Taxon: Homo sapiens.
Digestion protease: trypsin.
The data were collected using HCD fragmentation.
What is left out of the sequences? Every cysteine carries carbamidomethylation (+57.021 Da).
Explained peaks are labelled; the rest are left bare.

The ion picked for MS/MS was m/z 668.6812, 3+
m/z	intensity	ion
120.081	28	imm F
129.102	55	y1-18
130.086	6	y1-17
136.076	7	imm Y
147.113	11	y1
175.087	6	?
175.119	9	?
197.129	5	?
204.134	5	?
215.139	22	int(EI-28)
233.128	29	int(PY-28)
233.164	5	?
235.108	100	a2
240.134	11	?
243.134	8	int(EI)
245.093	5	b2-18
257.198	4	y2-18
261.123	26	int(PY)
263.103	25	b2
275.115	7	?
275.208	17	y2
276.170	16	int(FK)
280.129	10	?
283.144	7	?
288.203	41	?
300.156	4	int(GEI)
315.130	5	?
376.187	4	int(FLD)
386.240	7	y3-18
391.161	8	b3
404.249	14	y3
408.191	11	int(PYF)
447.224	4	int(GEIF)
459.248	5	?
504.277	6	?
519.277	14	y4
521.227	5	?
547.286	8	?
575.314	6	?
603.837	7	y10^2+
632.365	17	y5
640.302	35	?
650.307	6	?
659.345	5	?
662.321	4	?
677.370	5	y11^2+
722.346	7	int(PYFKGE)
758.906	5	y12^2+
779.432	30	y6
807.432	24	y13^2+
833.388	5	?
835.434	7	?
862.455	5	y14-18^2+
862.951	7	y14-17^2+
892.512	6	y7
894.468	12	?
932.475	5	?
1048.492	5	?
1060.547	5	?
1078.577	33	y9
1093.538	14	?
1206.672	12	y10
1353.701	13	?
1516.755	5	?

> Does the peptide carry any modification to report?
No modifications to list.

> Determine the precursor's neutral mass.
It comes to 2003.022 Da, via (m/z − 1.00728) × 3.

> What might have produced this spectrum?
1. DFQPYFKGEIFLDEKK (near certain, 99%)